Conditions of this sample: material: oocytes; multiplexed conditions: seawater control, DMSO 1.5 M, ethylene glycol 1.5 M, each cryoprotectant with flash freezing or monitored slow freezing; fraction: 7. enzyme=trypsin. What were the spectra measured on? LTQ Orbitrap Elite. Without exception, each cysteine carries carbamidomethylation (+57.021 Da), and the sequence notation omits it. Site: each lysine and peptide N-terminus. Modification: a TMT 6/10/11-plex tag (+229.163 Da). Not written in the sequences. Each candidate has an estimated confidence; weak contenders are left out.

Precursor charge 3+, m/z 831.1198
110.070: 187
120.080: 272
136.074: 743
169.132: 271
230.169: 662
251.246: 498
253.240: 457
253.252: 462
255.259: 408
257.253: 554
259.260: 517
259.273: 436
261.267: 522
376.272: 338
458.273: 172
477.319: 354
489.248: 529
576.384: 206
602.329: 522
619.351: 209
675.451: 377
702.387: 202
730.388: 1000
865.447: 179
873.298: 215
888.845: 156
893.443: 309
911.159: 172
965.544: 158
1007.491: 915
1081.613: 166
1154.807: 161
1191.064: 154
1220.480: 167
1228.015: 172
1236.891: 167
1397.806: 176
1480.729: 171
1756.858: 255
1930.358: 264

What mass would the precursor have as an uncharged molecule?
The neutral mass is 2490.338 Da, from (m/z − 1.00728) × 3.

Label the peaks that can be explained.
376.272 is y1+ +K, 477.319 is y2+ +T, 576.384 is y3+ +V, 675.451 is y4+ +V, 489.248 is b3+ +GSD, 602.329 is b4+ +I, 730.388 is b5+ +Q, 893.443 is b6+ +Y, 1007.491 is b7+ +N, 1480.729 is b11-NH3+, 702.387 is a5+, 120.080 is imm(F), 136.074 is imm(Y), 230.169 is whole tag

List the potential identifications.
* GSDIQYNPVFFGYVVVTK	99%

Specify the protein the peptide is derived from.
Xaa-Pro aminopeptidase (MGAL_10B018740, A0A8B6CGA1), residues 213 to 230; number of other genes with the same peptide: 1.